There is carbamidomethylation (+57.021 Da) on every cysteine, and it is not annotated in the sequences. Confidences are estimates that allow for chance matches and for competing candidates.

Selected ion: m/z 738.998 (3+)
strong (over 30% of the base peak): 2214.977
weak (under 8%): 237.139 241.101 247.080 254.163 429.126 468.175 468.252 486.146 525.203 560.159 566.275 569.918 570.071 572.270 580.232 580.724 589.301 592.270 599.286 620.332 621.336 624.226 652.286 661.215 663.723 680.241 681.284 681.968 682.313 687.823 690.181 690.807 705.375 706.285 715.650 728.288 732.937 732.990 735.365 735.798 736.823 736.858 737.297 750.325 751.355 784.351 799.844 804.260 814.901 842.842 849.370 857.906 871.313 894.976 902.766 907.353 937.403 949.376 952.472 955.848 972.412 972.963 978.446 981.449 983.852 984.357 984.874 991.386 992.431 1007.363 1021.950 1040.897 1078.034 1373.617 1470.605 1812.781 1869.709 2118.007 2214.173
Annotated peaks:
580.232	y7++
599.286	b6-H2O
732.990	prec-H2O+++
735.798	y10++
784.351	b13-NH3++
799.844	y11++
849.370	y12++
972.412	y14++
1021.950	y15++
1470.605	y10
1812.781	y13
2214.977	prec
Leading candidate: ATVMDVKPVDY(ph)REY(ph)GRR (90%)
Modified residues: phosphorylation on Y11 and phosphorylation on Y14
Chemical formula: C89H145N27O33P2S
Matched intensity: 53%
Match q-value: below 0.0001
Source protein: Replication protein A 70 kDa DNA-binding subunit (RPA1, P27694)
Protein positions: 589-605
Species: Homo sapiens
Residues whose order the peaks leave open: A1-T2, P8-D10, Y11-R17

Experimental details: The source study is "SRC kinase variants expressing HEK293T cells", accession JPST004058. Organism of origin: Homo sapiens. Recorded for this sample: strain: HEK293T; material: cell lysate; extract: TiO2 phosphopeptide enrichment. The proteins underwent trypsin digestion.